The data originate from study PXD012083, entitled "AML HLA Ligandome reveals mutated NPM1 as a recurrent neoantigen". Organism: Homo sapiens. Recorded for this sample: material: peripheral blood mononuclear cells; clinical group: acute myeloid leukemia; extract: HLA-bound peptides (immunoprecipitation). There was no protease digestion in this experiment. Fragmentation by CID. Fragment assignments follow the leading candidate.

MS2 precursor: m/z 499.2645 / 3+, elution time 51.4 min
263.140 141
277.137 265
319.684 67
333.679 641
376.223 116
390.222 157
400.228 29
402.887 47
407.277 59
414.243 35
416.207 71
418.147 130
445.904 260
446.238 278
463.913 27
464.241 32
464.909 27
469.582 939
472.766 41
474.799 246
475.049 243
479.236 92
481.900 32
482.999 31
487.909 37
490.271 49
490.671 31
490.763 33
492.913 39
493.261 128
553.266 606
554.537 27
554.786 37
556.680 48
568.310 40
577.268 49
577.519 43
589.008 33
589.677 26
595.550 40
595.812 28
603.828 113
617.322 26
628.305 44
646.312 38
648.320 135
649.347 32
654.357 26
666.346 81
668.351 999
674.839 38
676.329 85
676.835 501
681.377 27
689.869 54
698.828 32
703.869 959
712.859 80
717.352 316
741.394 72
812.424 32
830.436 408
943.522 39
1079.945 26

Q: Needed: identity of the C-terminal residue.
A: Alanine (A).

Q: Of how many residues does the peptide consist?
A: 13 residues long.

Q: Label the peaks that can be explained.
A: 277.14 b(4)++, 333.68 b(5)++, 390.22 b(6)++, 416.21 b(3), 493.26 parent-H2O+++, 553.27 b(4), 568.31 b(9)++, 595.81 y(11)-H2O++, 603.83 b(10)++, 628.31 y(6)-H2O, 646.31 y(6), 666.35 b(5), 668.35 b(11)++, 703.87 b(12)++, 717.35 y(7), 812.42 y(8)-H2O, 830.44 y(8), 943.52 y(9)

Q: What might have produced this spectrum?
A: RMQHLIAREAEAA
Chance of being right: 99%
Not ruled out: none in contention

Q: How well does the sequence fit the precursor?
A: Error in ppm: -0.6 (calculated m/z 499.2648).